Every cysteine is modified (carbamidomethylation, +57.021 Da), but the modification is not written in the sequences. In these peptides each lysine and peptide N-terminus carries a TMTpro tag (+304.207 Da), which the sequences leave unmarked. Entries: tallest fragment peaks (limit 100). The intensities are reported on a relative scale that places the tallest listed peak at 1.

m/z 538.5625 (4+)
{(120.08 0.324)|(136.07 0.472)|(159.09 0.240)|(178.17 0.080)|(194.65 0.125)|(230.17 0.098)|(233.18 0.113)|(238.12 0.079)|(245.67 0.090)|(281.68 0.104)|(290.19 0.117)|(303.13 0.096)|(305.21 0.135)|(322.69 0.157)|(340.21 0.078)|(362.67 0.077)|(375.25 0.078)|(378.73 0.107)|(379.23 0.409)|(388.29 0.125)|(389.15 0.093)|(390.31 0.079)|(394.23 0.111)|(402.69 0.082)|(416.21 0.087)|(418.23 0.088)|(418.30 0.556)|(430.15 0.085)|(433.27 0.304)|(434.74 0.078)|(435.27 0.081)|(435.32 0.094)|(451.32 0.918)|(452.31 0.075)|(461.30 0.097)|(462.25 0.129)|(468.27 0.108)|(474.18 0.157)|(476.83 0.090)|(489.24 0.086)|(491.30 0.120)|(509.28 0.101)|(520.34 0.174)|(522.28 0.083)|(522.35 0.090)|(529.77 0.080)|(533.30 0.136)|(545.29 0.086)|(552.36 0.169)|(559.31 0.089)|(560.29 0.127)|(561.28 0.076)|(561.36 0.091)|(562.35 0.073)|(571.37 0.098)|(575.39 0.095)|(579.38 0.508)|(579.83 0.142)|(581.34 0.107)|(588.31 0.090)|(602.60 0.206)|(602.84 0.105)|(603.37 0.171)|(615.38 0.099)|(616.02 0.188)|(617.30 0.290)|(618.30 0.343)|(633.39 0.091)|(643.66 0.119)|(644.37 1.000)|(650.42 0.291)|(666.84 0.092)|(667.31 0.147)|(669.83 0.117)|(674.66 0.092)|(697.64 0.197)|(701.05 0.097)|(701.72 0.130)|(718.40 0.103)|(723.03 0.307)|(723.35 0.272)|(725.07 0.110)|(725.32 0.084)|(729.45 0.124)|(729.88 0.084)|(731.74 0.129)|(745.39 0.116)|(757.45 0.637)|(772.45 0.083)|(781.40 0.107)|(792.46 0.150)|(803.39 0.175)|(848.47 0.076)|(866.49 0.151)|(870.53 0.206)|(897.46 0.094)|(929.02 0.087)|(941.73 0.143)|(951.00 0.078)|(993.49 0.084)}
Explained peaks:
- y1 +K, 451.32
- y2 +Q, 579.38
- y2++, 290.19
- y3 +A, 650.42
- y5 +ES, 866.49
- b2 +AG, 433.27
- b4 +PN, 644.37
- b5 +L, 757.45
- b6 +I, 870.53
- y2-H2O, 561.36
- y2-NH3, 562.35
- y2-NH3++, 281.68
- y3-NH3, 633.39
- y5-H2O, 848.47
- a5, 729.45
- tag ion, 305.21
Sequence: AGPNLIAIGSSESAQK
Est. probability: 99%
Modifications: only the fixed ones
Chemical formula: C81[13C]14H161N21[15N]4O30
Explained intensity: 30%
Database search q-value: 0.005
Protein: N(G),N(G)-dimethylarginine dimethylaminohydrolase 1 (DDAH1, O94760)
Residues: 181-196
Species: Homo sapiens
Measured neutral mass: 2150.221 Da
Peptide ends: one end was not made by the enzyme
Residues whose order the peaks leave open: A1-G2, P3-N4, A7-S11, E12-S13

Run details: The sample under study is from Homo sapiens. Experimental condition: run type: fraction series; material: spinal cord tissue; extract: high-pH reversed-phase peptide fraction; fraction: 05. Peptides were generated by digestion with trypsin. Acquisition details: instrument Orbitrap Astral, fragmentation HCD.